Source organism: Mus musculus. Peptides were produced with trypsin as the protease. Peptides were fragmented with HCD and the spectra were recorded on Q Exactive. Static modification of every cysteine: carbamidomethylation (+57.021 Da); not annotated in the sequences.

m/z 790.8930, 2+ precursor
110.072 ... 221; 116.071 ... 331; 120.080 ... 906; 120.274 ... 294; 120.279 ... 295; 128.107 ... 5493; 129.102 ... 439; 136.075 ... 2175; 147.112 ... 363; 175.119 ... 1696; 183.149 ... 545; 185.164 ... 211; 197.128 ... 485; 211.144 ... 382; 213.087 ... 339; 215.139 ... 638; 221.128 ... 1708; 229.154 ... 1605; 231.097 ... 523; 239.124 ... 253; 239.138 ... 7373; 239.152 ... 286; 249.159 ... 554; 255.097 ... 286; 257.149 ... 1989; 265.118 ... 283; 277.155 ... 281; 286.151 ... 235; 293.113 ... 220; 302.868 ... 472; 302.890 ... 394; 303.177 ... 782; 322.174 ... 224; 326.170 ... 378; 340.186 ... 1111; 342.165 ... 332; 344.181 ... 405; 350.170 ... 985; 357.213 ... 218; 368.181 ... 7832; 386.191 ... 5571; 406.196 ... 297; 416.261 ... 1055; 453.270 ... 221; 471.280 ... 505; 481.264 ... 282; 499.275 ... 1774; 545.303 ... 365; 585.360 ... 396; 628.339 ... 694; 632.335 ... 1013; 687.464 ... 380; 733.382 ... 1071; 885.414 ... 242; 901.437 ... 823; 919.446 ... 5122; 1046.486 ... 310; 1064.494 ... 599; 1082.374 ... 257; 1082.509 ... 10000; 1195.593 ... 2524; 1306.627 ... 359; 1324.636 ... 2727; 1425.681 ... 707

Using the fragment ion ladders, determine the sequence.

The precursor ion at m/z 790.8930 carries charge 2+, so its neutral mass is 1579.771 Da.

y ions read from the C-terminal end; the starting point is water plus a proton (19.018):
y1 175.119: +156.101 = R
y2 303.177: +128.058 = Q
y3 416.261: +113.084 = L/I
y4 545.303: +129.042 = E
y5 632.335: +87.032 = S
y6 733.382: +101.047 = T
y 919.446: +186.064 = a gap that fits W, or A + D, or E + G (order open)
y 1082.509: +163.063 = Y
y 1195.593: +113.084 = L/I
y 1324.636: +129.043 = E
y 1425.681: +101.045 = T
The gap from the last y ion to the whole peptide (MH+) is 155.10, which corresponds to L/I with the terminal +42.01

The b ladder begins at 1.007 (a proton) and is read from the N-terminus:
b2 257.149: +256.142 = a gap that fits K + Q (order open)
b3 386.191: +129.042 = E
b4 499.275: +113.084 = L/I

What the steps support is [+42.0106]-LTELY[186.064]TSELQR; they leave the rest open. Each L may be isoleucine.

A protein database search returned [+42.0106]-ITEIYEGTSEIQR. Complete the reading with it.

The gap of 186.064 is EG, calculated 186.064.
The whole peptide comes to 1579.773 Da, against 1579.771 measured.

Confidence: 85%
Peak assignments: 175.119 y1 +R, 303.177 y2 +Q, 416.261 y3 +I, 545.303 y4 +E, 632.335 y5 +S, 733.382 y6 +T, 919.446 y8 +EG, 1082.509 y9 +Y, 1195.593 y10 +I, 1324.636 y11 +E, 1425.681 y12 +T, 257.149 b2 +[+42.0106]-IT, 386.191 b3 +E, 499.275 b4 +I, 286.151 y2-17, 901.437 y8-18, 1064.494 y9-18, 1306.627 y11-18, 239.138 b2-18, 368.181 b3-18, 481.264 b4-18, 128.107 a1, 229.154 a2, 471.280 a4, 213.087 internal-TE-18, 231.097 internal-TE, 249.159 internal-IY-28, 265.118 internal-YE-28, 277.155 internal-IY, 293.113 internal-YE, 326.170 internal-TEI-18, 344.181 internal-TEI, 406.196 internal-EIY, 136.075 imm Y